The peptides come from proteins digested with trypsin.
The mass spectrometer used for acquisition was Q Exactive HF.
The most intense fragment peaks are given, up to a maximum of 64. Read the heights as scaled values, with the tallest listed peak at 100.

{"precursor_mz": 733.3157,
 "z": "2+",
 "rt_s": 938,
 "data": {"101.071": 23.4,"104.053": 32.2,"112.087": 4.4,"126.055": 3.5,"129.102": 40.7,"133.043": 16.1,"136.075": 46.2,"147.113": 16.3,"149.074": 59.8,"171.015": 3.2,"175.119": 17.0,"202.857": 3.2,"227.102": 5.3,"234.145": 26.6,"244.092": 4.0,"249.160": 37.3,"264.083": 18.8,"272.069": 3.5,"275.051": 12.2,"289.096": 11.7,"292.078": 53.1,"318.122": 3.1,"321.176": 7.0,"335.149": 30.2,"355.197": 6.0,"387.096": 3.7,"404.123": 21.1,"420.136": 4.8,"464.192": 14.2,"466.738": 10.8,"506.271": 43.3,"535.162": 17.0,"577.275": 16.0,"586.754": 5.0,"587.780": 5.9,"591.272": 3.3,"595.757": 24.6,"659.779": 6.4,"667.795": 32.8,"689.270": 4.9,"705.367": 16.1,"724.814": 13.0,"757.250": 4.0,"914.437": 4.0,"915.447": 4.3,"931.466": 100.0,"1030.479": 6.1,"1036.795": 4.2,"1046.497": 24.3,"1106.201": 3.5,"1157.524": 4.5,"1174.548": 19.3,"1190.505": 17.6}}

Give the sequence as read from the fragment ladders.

At charge 2+, a precursor m/z of 733.3157 gives a neutral mass of 1464.617 Da.

Start at 19.018 (water plus a proton) and follow the y series from the C-terminus:
y1 175.119: +156.101 = R
y2 335.149: +160.030 = C(+57.02)
y3 464.192: +129.043 = E
y4 577.275: +113.083 = L/I
y5 705.367: +128.092 = K
y7 931.466: +226.099 = possibly E + P (order not shown)
y8 1046.497: +115.031 = D
y9 1174.548: +128.051 = Q
End of the y ladder to MH+: 291.08 = possibly C(+57.02) + M (order not shown)

b series, read from the N-terminus, beginning at a proton (1.007):
b2 292.078: +291.071 = possibly C(+57.02) + M (order not shown)
b3 420.136: +128.058 = Q
b4 535.162: +115.026 = D

These steps get as far as (291.071 Da)QD(226.099 Da)KLEC[Carbamidomethyl]R, leaving the gaps open. L stands for leucine or isoleucine, which have the same mass.

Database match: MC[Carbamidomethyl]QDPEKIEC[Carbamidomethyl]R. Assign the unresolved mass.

MC[Carbamidomethyl] accounts for the 291.071 gap (calc. 291.071).
PE accounts for the 226.099 gap (calc. 226.095).
Peptide mass: 1464.616 Da (calculated).

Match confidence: very strong, 99%
Peak identities:
- 931.466: y7
- 292.078: b2
- 667.795: y10²⁺
- 104.053: immonium M
- 335.149: y2
- 1046.497: y8
- 101.071: immonium Q
- 404.123: C[Carbamidomethyl]QD internal
- 1174.548: y9
- 264.083: a2
- 175.119: y1
- 535.162: b4
- 133.043: immonium C(cam)
- 705.367: y5
- 577.275: y4
- 464.192: y3
- 289.096: C[Carbamidomethyl]Q internal
- 355.197: PEK internal
- 587.780: y9²⁺
- 227.102: PE internal
- 420.136: b3
- 1157.524: y9-NH3
- 112.087: immonium R-NH3
- 244.092: QD internal
- 914.437: y7-NH3
- 318.122: y2-NH3
Looks chimeric with: YIC[Carbamidomethyl]DHQDTLSSK [z=2] - y1 147.113, y2 234.145, y3 321.176, b5 689.270, y8 915.447, y9 1030.479, y10 1190.505